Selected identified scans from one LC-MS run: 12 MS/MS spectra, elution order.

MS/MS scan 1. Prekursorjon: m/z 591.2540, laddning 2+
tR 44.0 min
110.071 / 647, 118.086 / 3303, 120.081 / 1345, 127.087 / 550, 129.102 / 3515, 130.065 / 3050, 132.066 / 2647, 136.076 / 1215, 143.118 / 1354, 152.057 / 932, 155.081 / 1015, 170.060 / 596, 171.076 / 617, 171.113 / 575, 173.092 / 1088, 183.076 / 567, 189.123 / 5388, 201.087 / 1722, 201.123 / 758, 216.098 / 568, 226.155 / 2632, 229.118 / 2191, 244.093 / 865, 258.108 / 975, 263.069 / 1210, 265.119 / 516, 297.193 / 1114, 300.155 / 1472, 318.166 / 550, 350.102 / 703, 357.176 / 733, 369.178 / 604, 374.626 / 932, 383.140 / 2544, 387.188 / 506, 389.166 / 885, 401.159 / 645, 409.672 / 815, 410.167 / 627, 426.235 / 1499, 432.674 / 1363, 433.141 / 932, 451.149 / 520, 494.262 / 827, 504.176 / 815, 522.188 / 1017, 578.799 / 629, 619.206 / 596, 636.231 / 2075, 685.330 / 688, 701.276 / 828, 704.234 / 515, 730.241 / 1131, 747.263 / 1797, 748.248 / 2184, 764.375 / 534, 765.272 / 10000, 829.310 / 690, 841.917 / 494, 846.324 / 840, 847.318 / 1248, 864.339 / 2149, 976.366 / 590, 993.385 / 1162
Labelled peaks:
- y1, 118.086
- internal TA-H2O, 155.081
- y2-H2O, 171.113
- internal TA, 173.092
- internal EA-H2O, 183.076
- y2, 189.123
- internal EA, 201.087
- internal EV-CO, 201.123
- internal NE-CO, 216.098
- internal EV, 229.118
- internal NE, 244.093
- b2, 263.069
- y3-H2O, 300.155
- y3, 318.166
- b3, 350.102
- b4-H2O, 433.141
- b4, 451.149
- b5-H2O, 504.176
- b5, 522.188
- b6-NH3, 619.206
- b6, 636.231
- b7-CH4SO, 701.276
- b7-H2O, 747.263
- b7-NH3, 748.248
- b7, 765.272
- b8-H2O, 846.324
- b8-NH3, 847.318
- b8, 864.339
- b9-NH3, 976.366
- b9, 993.385
Suggested sequence: M[Oxidation]DSTANEVEAV
Reliability: 0.99
Could also be: none close
Modifications: oxidation on M1
Matched intensity: 56%
Source protein: Protein disulfide-isomerase (P4HB, P07237)

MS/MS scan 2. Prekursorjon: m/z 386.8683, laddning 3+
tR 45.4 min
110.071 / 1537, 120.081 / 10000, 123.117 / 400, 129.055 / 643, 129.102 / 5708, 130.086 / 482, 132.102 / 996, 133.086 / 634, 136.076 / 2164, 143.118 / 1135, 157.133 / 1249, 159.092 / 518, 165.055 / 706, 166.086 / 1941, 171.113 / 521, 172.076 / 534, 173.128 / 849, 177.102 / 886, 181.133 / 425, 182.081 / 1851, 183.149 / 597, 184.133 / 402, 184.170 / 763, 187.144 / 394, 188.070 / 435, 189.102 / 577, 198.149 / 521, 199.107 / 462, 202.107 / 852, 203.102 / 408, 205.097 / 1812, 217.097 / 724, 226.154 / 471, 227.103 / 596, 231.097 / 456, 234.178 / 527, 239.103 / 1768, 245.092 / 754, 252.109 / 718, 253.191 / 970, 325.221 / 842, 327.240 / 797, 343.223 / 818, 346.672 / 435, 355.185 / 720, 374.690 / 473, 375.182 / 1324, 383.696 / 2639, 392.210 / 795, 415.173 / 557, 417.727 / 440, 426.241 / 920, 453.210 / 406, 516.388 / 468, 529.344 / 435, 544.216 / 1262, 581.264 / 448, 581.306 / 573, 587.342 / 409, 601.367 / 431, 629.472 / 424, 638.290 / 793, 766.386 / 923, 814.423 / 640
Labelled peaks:
- H immonium, 110.071
- F immonium, 120.081
- y1, 166.086
- b2-NH3, 199.107
- b6-NH3^2+, 346.672
- b6^2+, 355.185
- b7-H2O^2+, 374.690
- b7-NH3^2+, 375.182
- b7^2+, 383.696
- internal SLDH, 453.210
- b5, 581.306
- b7, 766.386
Suggested sequence: KSLDHQGINF
Reliability: 0.90
Could also be: none close
Modifications: none
Matched intensity: 33%
Source protein: Paired amphipathic helix protein Sin3a (SIN3A, Q96ST3)

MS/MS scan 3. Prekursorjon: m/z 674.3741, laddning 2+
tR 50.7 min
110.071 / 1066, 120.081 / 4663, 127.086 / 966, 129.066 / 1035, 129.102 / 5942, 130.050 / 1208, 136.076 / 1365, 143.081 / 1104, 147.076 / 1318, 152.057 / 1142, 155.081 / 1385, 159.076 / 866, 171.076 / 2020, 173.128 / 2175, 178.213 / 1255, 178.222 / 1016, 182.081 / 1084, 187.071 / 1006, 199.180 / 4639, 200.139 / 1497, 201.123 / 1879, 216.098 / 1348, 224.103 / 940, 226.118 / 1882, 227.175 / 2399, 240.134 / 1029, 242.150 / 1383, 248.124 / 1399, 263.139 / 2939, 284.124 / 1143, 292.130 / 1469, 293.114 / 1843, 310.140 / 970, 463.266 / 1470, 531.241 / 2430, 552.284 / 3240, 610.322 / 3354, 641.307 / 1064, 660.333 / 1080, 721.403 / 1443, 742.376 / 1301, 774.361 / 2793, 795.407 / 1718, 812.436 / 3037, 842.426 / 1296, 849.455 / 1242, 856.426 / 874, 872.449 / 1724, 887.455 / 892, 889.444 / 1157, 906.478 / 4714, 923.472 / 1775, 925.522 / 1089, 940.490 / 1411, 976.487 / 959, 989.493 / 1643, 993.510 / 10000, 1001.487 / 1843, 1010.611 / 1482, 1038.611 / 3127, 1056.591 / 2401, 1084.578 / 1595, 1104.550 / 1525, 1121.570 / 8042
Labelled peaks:
- Y immonium, 136.076
- y1, 182.081
- a2, 199.180
- internal QS, 216.098
- b2, 227.175
- internal LQ, 242.150
- y2-H2O, 292.130
- y2-NH3, 293.114
- y2, 310.140
- b9^2+, 463.266
- y10-H2O^2+, 552.284
- b6-NH3, 610.322
- y6, 721.403
- y7, 849.455
- y8-NH3, 889.444
- y8, 906.478
- b9, 925.522
- y9-NH3, 976.487
- y9, 993.510
- a10, 1010.611
- b10, 1038.611
- y10-NH3, 1104.550
- y10, 1121.570
Suggested sequence: LLQSGQARALQY
Reliability: 0.99
Could also be: none close
Modifications: none
Matched intensity: 46%
Source protein: Peroxisomal bifunctional enzyme (EHHADH, Q08426)

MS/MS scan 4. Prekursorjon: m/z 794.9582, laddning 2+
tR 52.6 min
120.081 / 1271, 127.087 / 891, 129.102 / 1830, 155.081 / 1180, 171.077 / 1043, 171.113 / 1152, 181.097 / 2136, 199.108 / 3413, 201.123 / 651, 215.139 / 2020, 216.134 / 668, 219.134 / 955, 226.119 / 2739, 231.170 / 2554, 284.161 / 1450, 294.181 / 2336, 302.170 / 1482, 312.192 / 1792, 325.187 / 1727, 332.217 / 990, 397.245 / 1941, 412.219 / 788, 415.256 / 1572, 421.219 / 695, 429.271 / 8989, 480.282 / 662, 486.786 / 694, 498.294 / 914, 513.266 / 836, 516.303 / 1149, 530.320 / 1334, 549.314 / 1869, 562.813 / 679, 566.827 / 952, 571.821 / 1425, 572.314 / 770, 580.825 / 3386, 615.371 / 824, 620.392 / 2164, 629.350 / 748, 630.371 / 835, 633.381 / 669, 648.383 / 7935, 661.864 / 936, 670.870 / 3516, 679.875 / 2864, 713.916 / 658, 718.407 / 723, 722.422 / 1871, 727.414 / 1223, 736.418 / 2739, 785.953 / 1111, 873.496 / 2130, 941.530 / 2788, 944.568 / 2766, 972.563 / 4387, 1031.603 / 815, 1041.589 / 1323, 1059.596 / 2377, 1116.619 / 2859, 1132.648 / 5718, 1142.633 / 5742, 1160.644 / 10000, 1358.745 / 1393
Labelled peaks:
- internal TP-CO, 171.113
- internal TP-H2O, 181.097
- internal TP, 199.108
- internal TL, 215.139
- internal PQ, 226.119
- y2, 231.170
- internal PTL-H2O, 294.181
- internal PTL, 312.192
- internal VPQ, 325.187
- y3, 332.217
- internal PQVS, 412.219
- b3, 421.219
- y4, 429.271
- b8^2+, 486.786
- internal PQVST, 513.266
- y5, 530.320
- b4, 549.314
- b10-H2O^2+, 571.821
- b10-NH3^2+, 572.314
- b10^2+, 580.825
- a5, 620.392
- b11^2+, 629.350
- b5-H2O, 630.371
- b5, 648.383
- b12-H2O^2+, 670.870
- b12^2+, 679.875
- b13^2+, 736.418
- parent-H2O^2+, 785.953
- b7, 873.496
- y9, 941.530
- a8, 944.568
- b8, 972.563
- a9, 1031.603
- b9-H2O, 1041.589
- b9, 1059.596
- a10, 1132.648
- b10-H2O, 1142.633
- b10, 1160.644
- b12, 1358.745
Suggested sequence: YTRKVPQVSTPTLV
Reliability: 0.99
Could also be: none close
Modifications: none
Matched intensity: 78%
Source protein: Albumin (ALB, P02769)

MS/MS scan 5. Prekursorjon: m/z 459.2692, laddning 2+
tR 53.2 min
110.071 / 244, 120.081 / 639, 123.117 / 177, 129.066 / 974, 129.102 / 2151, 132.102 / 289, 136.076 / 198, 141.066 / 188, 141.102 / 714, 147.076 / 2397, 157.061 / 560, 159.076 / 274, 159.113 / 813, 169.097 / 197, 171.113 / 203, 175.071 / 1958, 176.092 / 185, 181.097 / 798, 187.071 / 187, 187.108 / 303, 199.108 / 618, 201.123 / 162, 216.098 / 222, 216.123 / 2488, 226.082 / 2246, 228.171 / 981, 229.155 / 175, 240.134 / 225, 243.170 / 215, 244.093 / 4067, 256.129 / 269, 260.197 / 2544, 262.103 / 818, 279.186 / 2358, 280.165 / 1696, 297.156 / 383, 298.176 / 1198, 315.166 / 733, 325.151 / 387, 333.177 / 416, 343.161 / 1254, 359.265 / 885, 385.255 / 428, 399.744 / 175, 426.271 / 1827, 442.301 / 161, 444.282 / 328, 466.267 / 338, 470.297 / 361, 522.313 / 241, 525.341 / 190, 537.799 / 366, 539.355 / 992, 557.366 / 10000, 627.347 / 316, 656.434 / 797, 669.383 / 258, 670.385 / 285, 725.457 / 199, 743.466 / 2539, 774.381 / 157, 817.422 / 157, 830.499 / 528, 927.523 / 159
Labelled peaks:
- y1, 132.102
- a2, 147.076
- b2-H2O, 157.061
- internal SV-CO, 159.113
- internal SV-H2O, 169.097
- internal PT-CO, 171.113
- b2, 175.071
- internal PT-H2O, 181.097
- internal SV, 187.108
- internal PT, 199.108
- internal TV, 201.123
- internal VK, 228.171
- y2-NH3, 243.170
- b3-H2O, 244.093
- y2, 260.197
- b3, 262.103
- y5^2+, 279.186
- internal VPT-H2O, 280.165
- internal VPT, 298.176
- b4-H2O, 343.161
- y3, 359.265
- internal PTVK, 426.271
- y4-H2O, 442.301
- y5-H2O, 539.355
- y5, 557.366
- y6, 656.434
- y7-H2O, 725.457
- y7, 743.466
- y8, 830.499
Suggested sequence: SSSVPTVKL
Reliability: 0.99
Could also be: none close
Modifications: none
Matched intensity: 71%
Source protein: Methylmalonate-semialdehyde/malonate-semialdehyde dehydrogenase [acylating], mitochondrial (ALDH6A1, Q02252)

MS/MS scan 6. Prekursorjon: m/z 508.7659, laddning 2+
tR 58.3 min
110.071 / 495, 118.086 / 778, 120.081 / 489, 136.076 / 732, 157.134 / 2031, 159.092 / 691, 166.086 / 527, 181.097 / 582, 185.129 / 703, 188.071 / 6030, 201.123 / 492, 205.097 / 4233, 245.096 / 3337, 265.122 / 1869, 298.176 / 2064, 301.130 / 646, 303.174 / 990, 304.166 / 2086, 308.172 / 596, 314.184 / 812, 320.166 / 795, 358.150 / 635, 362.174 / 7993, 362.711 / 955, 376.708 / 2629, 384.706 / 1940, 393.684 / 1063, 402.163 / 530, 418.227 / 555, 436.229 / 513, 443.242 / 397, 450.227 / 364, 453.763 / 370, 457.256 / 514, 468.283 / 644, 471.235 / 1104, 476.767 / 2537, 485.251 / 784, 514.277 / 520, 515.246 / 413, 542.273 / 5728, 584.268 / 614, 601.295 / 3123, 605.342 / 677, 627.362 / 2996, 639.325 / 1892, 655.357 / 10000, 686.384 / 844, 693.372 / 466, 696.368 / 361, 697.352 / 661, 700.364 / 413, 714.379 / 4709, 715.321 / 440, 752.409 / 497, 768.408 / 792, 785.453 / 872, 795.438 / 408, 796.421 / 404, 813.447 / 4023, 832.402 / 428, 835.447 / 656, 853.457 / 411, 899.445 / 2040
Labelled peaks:
- H immonium, 110.071
- y1, 118.086
- Y immonium, 136.076
- a2, 157.134
- b2, 185.129
- y2-CH4SO, 201.123
- y2, 265.122
- y3-CH4SO, 298.176
- internal HGI, 308.172
- internal YHG, 358.150
- y3, 362.174
- b7^2+, 376.708
- b8^2+, 450.227
- a4, 457.256
- y5-CH4SO, 468.283
- internal IYHG, 471.235
- parent-CH4SO^2+, 476.767
- b4, 485.251
- a5, 514.277
- b5, 542.273
- y6-CH4SO, 605.342
- a6, 627.362
- b6, 655.357
- b7, 752.409
- y7-CH4SO, 768.408
- y7, 832.402
- b8-CH4SO, 835.447
- b8, 899.445
Suggested sequence: AIYHGIPM[Oxidation]V
Reliability: 0.99
Could also be: none close
Modifications: oxidation on M8
Matched intensity: 52%

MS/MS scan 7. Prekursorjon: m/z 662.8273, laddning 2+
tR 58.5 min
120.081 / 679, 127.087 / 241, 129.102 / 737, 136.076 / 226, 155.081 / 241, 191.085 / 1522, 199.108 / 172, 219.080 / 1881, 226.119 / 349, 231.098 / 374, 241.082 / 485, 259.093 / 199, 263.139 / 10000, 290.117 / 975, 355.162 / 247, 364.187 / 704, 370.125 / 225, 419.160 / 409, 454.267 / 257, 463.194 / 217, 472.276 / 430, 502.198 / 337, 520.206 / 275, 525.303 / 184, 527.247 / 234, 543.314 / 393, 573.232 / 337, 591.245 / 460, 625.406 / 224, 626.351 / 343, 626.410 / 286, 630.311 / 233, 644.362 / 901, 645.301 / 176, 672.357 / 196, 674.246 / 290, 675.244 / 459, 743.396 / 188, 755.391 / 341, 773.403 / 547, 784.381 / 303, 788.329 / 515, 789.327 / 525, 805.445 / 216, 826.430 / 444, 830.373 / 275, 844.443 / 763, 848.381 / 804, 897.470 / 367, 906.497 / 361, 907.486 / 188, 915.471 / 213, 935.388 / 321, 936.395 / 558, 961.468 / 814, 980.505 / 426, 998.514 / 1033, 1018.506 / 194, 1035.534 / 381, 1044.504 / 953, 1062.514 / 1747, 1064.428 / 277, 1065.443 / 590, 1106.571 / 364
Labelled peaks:
- F immonium, 120.081
- b2-CH4SO, 155.081
- a2, 191.085
- internal TP, 199.108
- b2, 219.080
- b3-CH4SO, 226.119
- internal ET, 231.098
- y2, 263.139
- b3, 290.117
- b4-CH4SO, 355.162
- y3, 364.187
- b4, 419.160
- internal KELT, 472.276
- b5-H2O, 502.198
- b5, 520.206
- b6-CH4SO, 527.247
- b6-H2O, 573.232
- b6, 591.245
- b8-CH4SO, 784.381
- y7, 805.445
- b8-H2O, 830.373
- b8, 848.381
- b9-CH4SO, 897.470
- y8, 906.497
- b9, 961.468
- b10-CH4SO, 998.514
- y9-NH3, 1018.506
- y9, 1035.534
- b10-H2O, 1044.504
- b10, 1062.514
- y10, 1106.571
Suggested sequence: M[Oxidation]AAETAKELTPF
Reliability: 0.99
Could also be: none close
Modifications: oxidation on M1
Matched intensity: 69%
Source protein: Glycine N-acyltransferase (GLYAT, Q6IB77)

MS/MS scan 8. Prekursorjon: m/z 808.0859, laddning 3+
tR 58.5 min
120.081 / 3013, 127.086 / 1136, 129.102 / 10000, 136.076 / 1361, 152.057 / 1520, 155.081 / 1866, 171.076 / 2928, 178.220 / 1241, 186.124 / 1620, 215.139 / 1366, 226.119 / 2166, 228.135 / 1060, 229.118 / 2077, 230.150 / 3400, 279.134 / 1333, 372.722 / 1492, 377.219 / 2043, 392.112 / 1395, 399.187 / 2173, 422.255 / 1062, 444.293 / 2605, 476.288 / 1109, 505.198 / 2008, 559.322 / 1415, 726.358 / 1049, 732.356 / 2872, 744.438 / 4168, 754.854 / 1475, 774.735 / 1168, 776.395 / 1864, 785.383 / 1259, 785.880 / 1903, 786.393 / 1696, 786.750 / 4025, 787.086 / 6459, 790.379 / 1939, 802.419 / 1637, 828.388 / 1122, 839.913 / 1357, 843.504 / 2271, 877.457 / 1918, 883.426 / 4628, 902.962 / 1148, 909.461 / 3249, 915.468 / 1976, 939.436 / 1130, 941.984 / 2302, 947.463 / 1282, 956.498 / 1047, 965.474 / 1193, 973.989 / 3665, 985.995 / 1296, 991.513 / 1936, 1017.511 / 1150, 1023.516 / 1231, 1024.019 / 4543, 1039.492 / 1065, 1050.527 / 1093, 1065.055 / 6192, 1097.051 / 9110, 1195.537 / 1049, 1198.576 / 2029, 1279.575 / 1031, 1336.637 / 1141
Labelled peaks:
- F immonium, 120.081
- internal AVG, 228.135
- b2, 230.150
- y7^2+, 372.722
- b3, 377.219
- internal EM[Oxidation]D, 392.112
- y8^2+, 422.255
- y4, 444.293
- b4, 476.288
- internal EVEM[Oxidation], 505.198
- y5, 559.322
- y7, 744.438
- b13^2+, 754.854
- parent-CH4SO^3+, 786.750
- parent-CH4SO^3+ M+1, 787.086
- b14^2+, 790.379
- parent-NH3^3+, 802.419
- b15^2+, 839.913
- y8, 843.504
- y17^2+, 909.461
- y18-CH4SO^2+, 941.984
- y18-NH3^2+, 965.474
- y18^2+, 973.989
- y19-CH4SO^2+, 991.513
- y19^2+, 1023.516
- y20-CH4SO^2+, 1065.055
- y20^2+, 1097.051
Suggested sequence: TKFVEGAREVEM[Oxidation]DAVGKDGRVI
Reliability: 0.90
Could also be: none close
Modifications: oxidation on M12
Matched intensity: 51%
Source protein: Carbamoyl-phosphate synthase [ammonia], mitochondrial (CPS1, P31327)

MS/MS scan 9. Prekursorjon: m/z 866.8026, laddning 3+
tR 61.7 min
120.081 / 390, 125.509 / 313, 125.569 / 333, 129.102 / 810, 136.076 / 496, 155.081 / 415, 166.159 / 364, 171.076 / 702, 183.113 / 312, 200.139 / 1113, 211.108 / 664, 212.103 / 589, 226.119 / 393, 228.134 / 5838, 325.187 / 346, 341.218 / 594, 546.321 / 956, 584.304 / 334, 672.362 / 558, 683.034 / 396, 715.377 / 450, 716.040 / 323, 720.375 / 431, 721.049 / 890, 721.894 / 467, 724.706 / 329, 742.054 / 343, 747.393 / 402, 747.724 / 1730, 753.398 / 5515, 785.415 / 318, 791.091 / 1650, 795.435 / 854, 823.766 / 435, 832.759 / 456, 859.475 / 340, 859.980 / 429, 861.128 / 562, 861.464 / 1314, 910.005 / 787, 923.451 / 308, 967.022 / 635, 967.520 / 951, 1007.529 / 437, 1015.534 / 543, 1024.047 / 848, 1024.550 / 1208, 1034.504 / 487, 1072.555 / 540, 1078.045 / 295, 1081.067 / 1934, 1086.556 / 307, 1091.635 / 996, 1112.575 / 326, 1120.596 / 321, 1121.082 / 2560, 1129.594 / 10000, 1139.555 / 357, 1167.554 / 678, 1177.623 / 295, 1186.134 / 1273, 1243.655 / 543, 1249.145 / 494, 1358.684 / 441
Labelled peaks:
- F immonium, 120.081
- Y immonium, 136.076
- a2, 200.139
- b2-NH3, 211.108
- internal PN, 212.103
- b2, 228.134
- internal NLP, 325.187
- b3, 341.218
- y9^2+, 546.321
- y11^2+, 672.362
- y12^2+, 721.894
- y19^3+, 753.398
- y20^3+, 791.091
- y13^2+, 795.435
- y14^2+, 859.475
- y14^2+ M+1, 859.980
- parent-NH3^3+, 861.128
- parent-NH3^3+ M+1, 861.464
- y15^2+, 910.005
- y16^2+, 967.022
- y16^2+ M+1, 967.520
- y17-NH3^2+, 1015.534
- y17^2+, 1024.047
- y17^2+ M+1, 1024.550
- y18-NH3^2+, 1072.555
- y18^2+, 1081.067
- y9, 1091.635
- y19-H2O^2+, 1120.596
- y19-NH3^2+, 1121.082
- y19^2+, 1129.594
- y20-NH3^2+, 1177.623
- y20^2+, 1186.134
Suggested sequence: INLPNNNTKFVHDNYVIRRTAV
Reliability: 0.99
Could also be: none close
Modifications: none
Matched intensity: 75%
Source protein: Carbamoyl-phosphate synthase [ammonia], mitochondrial (CPS1, P31327)

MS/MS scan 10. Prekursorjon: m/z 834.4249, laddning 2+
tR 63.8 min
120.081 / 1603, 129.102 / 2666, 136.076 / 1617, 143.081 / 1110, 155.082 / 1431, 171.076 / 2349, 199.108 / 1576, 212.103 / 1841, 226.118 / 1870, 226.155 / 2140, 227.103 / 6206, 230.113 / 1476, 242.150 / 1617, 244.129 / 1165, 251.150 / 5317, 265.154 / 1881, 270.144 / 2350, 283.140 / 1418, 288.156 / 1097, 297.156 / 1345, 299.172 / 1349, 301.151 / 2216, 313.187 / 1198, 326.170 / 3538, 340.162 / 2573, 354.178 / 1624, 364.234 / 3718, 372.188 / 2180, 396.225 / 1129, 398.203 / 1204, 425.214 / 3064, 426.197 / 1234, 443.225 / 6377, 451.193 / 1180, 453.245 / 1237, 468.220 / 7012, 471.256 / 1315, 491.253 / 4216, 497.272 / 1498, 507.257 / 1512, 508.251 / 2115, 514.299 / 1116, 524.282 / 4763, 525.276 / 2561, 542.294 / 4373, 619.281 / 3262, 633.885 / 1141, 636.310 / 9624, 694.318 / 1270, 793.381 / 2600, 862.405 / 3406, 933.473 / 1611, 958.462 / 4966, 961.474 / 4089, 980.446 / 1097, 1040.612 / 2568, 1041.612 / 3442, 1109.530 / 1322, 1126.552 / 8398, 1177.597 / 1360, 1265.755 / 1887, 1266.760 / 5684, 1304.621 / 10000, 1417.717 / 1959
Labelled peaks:
- F immonium, 120.081
- b2, 143.081
- b3-H2O, 226.118
- b3, 244.129
- y2, 265.154
- internal APN, 283.140
- internal QAV, 299.172
- internal ATQ, 301.151
- internal PEV, 326.170
- internal PNQ, 340.162
- b4-H2O, 354.178
- b4, 372.188
- internal QAVP, 396.225
- b5-H2O, 425.214
- b5-NH3, 426.197
- b5, 443.225
- internal PNQQ, 468.220
- y4, 491.253
- internal PAPNQ, 508.251
- a6, 514.299
- b6-H2O, 524.282
- b6, 542.294
- internal PAPNQQ, 636.310
- internal PNQQPE, 694.318
- y8, 958.462
- y10-NH3, 1109.530
- y10, 1126.552
- b12, 1177.597
Suggested sequence: AATQAVPAPNQQPEVF
Reliability: 0.99
Could also be: none close
Modifications: none
Matched intensity: 48%
Source protein: Aldehyde dehydrogenase, mitochondrial (ALDH2, P05091)

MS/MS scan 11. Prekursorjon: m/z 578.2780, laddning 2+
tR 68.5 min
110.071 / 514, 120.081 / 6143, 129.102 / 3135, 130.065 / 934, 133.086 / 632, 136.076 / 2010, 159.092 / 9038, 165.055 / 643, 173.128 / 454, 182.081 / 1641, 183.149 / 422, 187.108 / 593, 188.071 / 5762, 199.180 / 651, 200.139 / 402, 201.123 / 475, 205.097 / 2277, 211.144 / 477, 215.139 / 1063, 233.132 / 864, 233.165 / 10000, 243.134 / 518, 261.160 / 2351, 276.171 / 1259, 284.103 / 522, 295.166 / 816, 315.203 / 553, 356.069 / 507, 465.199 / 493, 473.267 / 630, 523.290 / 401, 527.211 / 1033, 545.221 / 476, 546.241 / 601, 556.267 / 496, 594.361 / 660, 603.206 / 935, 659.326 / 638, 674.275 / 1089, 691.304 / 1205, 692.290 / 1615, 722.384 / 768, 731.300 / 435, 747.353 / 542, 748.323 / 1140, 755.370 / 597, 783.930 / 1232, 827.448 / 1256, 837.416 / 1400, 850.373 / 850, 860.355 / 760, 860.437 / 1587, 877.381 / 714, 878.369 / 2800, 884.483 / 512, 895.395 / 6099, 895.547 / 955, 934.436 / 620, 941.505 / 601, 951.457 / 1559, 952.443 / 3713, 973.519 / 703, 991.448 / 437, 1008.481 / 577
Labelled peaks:
- F immonium, 120.081
- W immonium, 159.092
- y1, 205.097
- a2, 233.165
- b2, 261.160
- internal FK, 276.171
- y5-NH3, 603.206
- b6, 722.384
- y6-NH3, 731.300
- y6, 748.323
- b7, 837.416
- y7-H2O, 877.381
- y7-NH3, 878.369
- y7, 895.395
- b8-NH3, 934.436
- b8, 951.457
- y8-NH3, 991.448
- y8, 1008.481
Suggested sequence: FIFKGEDNW
Reliability: 0.99
Could also be: none close
Modifications: none
Matched intensity: 51%
Source protein: Ankyrin repeat domain-containing protein 13A (ANKRD13A, Q8IZ07)

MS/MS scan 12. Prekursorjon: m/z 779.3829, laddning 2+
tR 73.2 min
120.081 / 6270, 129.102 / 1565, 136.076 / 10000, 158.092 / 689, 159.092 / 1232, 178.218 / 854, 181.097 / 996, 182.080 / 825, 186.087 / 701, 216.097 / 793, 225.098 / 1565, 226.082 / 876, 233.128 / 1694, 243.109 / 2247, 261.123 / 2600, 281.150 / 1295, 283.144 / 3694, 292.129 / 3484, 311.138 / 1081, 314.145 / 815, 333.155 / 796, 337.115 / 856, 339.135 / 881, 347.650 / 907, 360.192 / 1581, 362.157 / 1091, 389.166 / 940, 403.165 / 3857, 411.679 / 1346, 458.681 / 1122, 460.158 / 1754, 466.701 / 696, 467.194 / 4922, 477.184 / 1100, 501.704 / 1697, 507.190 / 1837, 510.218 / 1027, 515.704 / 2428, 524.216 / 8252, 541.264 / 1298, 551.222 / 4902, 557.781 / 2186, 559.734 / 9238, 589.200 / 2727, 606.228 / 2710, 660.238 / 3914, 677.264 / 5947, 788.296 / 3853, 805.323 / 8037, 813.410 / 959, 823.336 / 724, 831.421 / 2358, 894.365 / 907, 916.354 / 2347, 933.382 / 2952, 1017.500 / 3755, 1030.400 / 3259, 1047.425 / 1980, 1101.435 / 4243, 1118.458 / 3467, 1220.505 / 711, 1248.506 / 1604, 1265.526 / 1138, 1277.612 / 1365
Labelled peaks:
- Y immonium, 136.076
- W immonium, 159.092
- y1, 182.080
- y2, 281.150
- y4, 541.264
- b10^2+, 557.781
- b8-H2O, 813.410
- b8, 831.421
- b9, 1017.500
- b11, 1277.612
Suggested sequence: SGTETNKIWPYVY
Reliability: 0.90
Could also be: none close
Modifications: none
Matched intensity: 16%

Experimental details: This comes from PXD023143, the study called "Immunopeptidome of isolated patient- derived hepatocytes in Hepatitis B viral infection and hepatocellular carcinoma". Organism of origin: Homo sapiens. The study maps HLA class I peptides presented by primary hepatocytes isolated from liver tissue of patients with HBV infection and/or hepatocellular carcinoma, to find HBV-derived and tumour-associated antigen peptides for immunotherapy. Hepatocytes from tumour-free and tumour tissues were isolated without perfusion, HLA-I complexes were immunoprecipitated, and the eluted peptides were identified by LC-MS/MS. Sample conditions: extract: HLA-I bound peptides (immunoprecipitation). The peptides were analyzed without enzymatic digestion. MS instrument: Orbitrap Fusion Lumos | fragmentation: HCD.